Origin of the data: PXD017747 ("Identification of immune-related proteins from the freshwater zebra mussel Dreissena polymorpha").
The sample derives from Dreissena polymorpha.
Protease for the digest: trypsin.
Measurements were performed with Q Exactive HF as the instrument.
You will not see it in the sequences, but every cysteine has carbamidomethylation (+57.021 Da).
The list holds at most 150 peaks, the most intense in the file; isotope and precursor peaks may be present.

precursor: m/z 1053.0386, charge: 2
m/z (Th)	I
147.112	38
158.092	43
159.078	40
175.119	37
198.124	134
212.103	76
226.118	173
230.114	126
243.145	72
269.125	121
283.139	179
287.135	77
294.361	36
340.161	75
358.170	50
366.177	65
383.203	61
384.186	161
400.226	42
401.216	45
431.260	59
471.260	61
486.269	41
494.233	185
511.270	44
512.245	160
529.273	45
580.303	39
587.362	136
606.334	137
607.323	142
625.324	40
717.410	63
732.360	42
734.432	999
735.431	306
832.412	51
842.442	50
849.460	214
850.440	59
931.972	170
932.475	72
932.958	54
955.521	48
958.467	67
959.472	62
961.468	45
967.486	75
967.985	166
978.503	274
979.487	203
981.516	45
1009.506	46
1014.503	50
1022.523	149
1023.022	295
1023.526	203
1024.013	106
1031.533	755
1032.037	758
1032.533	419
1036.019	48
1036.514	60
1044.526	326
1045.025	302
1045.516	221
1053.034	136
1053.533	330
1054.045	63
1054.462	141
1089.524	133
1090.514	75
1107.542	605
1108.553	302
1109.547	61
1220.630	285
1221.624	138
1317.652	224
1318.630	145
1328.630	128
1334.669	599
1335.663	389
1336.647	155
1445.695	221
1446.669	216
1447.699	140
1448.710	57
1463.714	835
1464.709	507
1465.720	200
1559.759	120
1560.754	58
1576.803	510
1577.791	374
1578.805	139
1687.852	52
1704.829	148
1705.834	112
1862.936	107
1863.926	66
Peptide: K(+43.01)AGTQIENIEEDFRNGLK, likely / (+43.01)-KAGTQIENIEEDFRNGLK, long shot
These differ only in where the modification sits.
Taxon: Dreissena polymorpha
Assigned peaks, taking the likeliest candidate: 147.112 is y1 | 159.078 is int GT | 212.103 is int TQ-18 | 226.118 is b2-17 | 230.114 is int TQ | 243.145 is b2 | 269.125 is int GTQ-18 | 283.139 is b3-17 | 287.135 is int GTQ | 358.170 is int AGTQ | 383.203 is b4-18 | 384.186 is b4-17 | 401.216 is b4 | 431.260 is y4 | 512.245 is b5-17 | 529.273 is b5 | 587.362 is y5 | 625.324 is b6-17 | 717.410 is y6-17 | 732.360 is y12^2 | 734.432 is y6 | 735.431 is y6 M+1 | 849.460 is y7 | 931.972 is y16^2 | 932.475 is y16^2 M+1 | 961.468 is y8-17 | 967.486 is y17^2 | 967.985 is y17^2 M+1 | 978.503 is y8 | 1044.526 is parent-17^2 | 1045.025 is parent-17^2 M+1 | 1053.034 is parent^2 | 1053.533 is parent^2 M+1 | 1089.524 is y9-18 | 1090.514 is y9-17 | 1107.542 is y9 | 1108.553 is y9 M+1 | 1109.547 is y9 M+2 | 1220.630 is y10 | 1221.624 is y10 M+1 | 1317.652 is y11-17 | 1334.669 is y11 | 1335.663 is y11 M+1 | 1445.695 is y12-18 | 1463.714 is y12 | 1464.709 is y12 M+1 | 1465.720 is y12 M+2 | 1559.759 is y13-17 | 1560.754 is y13-17 M+1 | 1576.803 is y13 | 1862.936 is y16 | 1863.926 is y16 M+1